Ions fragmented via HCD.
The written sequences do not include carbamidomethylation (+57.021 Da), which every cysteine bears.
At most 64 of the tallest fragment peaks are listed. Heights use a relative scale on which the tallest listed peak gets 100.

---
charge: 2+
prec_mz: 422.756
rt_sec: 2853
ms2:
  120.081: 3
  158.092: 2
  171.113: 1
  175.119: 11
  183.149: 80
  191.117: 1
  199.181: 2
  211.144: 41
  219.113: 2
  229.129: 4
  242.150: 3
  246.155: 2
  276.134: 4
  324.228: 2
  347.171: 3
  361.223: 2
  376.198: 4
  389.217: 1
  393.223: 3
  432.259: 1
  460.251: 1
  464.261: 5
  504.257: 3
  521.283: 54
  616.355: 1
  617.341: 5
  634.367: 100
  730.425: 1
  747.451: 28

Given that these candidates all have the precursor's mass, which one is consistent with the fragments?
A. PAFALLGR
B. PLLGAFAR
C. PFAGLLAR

(B)
Number of matched b and y ions: 2 for A, 9 for B and 3 for C.

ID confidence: firm
Peaks accounted for: 634.367 [y6] | 183.149 [a2] | 521.283 [y5] | 211.144 [b2] | 747.451 [y7] | 175.119 [y1] | 464.261 [y4] | 617.341 [y6-NH3] | 376.198 [y3-NH3] | 276.134 [GAF internal] | 229.129 [y2-NH3] | 393.223 [y3] | 347.171 [GAFA internal] | 504.257 [y5-NH3] | 242.150 [LGA internal] | 120.081 [immonium F] | 158.092 [y1-NH3] | 324.228 [b3] | 219.113 [AF internal] | 246.155 [y2] | 389.217 [LGAF internal] | 191.117 [AF-CO internal] | 730.425 [y7-NH3] | 171.113 [LG internal]